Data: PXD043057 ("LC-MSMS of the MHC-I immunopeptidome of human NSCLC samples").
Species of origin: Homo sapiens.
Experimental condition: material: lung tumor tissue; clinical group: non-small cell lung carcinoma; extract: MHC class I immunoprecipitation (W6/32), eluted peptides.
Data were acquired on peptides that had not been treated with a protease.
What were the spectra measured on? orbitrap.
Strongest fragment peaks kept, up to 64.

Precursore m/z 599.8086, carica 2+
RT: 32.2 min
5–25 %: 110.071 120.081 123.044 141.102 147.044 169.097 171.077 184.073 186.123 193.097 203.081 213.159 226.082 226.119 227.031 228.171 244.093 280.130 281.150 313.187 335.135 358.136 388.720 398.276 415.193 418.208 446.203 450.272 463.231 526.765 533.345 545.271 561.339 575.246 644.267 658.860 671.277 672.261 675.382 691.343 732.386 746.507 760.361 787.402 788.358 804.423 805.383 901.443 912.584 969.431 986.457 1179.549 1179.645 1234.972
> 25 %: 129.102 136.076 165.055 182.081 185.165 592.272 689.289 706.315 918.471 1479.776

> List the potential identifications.
IVKGYNENVY
Conf.: secure

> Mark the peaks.
136.076  immonium Y
182.081  y1
185.165  a2
213.159  b2
281.150  y2
335.135  internal-GYN
358.136  internal-NEN
398.276  b4
463.231  internal-KGYN
533.345  a5
561.339  b5
675.382  b6
787.402  b7-17
804.423  b7
901.443  b8-17
918.471  b8
969.431  y8-17
986.457  y8

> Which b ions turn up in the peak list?
b2, b4, b5, b6, b7 and b8.

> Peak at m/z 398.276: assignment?
m/z 398.276, ion b4, the first 4 residues (IVKG), charge 1+.